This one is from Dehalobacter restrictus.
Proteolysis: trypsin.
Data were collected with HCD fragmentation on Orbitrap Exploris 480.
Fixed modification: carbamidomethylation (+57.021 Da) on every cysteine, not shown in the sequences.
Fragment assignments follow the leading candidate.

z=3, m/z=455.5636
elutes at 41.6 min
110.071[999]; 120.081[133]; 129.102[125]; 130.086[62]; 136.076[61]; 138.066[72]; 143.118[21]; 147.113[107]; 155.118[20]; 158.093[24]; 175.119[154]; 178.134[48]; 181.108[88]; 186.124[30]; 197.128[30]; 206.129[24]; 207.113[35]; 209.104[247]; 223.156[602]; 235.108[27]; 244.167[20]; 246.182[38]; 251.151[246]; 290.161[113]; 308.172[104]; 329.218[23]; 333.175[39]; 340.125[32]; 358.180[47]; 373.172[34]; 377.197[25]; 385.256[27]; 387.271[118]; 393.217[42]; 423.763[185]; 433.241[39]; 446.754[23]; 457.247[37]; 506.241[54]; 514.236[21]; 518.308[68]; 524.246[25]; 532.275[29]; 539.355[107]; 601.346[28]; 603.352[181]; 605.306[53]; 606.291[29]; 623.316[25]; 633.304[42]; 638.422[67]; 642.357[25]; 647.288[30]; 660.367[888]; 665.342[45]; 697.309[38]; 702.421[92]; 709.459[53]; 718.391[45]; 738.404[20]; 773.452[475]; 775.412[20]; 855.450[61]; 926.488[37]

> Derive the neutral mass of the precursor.
The neutral mass is 1363.669 Da, from (m/z − 1.00728) × 3.

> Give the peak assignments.
175.12,y1
377.20,y3
506.24,y4
605.31,y5
718.39,y6
855.45,y7
926.49,y8
532.28,y9 2+
633.30,y11 2+
647.29,b6
158.09,y1-NH3
340.13,int SDH
110.07,immonium H

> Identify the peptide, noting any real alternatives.
VSDHAHLVEAMR
Confidence: 0.99
Apparently also in the isolation window: HIGTDVIR [z=2] - b2 251.15, b3 308.17, y3 387.27, b5 524.25, b6 623.32, y6 660.37, y7 773.45